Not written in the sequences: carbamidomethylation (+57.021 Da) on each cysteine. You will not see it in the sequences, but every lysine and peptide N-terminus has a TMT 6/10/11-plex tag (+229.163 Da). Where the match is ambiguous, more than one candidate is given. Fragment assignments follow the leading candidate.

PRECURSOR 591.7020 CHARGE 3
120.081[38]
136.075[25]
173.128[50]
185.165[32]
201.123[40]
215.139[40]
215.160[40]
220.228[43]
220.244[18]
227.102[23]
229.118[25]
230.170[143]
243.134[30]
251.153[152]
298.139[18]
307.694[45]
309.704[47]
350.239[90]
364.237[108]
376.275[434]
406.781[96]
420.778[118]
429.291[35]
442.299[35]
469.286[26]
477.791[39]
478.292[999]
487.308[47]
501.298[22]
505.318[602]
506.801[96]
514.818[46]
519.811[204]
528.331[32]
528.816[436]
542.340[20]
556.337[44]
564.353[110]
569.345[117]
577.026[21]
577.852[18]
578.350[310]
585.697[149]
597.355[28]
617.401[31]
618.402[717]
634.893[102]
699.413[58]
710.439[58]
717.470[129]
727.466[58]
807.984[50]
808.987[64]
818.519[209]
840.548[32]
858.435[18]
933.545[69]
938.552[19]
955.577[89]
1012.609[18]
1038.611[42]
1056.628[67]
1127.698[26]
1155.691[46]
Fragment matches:
173.128 → internal-TV-28
201.123 → internal-TV
215.139 → internal-LE-28
229.118 → internal-DL
230.170 → whole tag
243.134 → internal-LE
251.153 → b2^2
307.694 → b3^2
309.704 → y3^2
364.237 → b4^2
376.275 → y1
420.778 → b5^2
469.286 → b6-18^2
478.292 → b6^2
487.308 → y2-18
501.298 → b2
505.318 → y2
514.818 → y7-18^2
519.811 → b7-18^2
528.816 → b7^2
569.345 → b8-18^2
578.350 → b8^2
585.697 → parent-18^3
597.355 → b3-17
618.402 → y3
634.893 → b9^2
699.413 → b10^2
710.439 → b4-17
717.470 → y4
727.466 → b4
818.519 → y5
840.548 → b5
933.545 → y6
938.552 → b6-17
955.577 → b6
1038.611 → b7-18
1056.628 → b7
1127.698 → a8
1155.691 → b8
Assignment: RDLLIDTVLEK (very strong, 99%)
Modified residues: only the fixed ones; Theoretical neutral mass: 1772.0813 Da; Intensity explained: 85%; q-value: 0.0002

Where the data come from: Biological source: Oceanidesulfovibrio marinus. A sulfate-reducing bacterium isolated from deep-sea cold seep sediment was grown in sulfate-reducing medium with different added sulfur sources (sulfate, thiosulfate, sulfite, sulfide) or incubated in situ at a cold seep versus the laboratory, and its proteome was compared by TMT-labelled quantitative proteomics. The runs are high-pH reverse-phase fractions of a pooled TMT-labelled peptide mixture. Sample conditions: run type: fraction series; strain: CS1; material: cells. Digested with trypsin. Precursors were fragmented using HCD; instrument: Q Exactive Plus.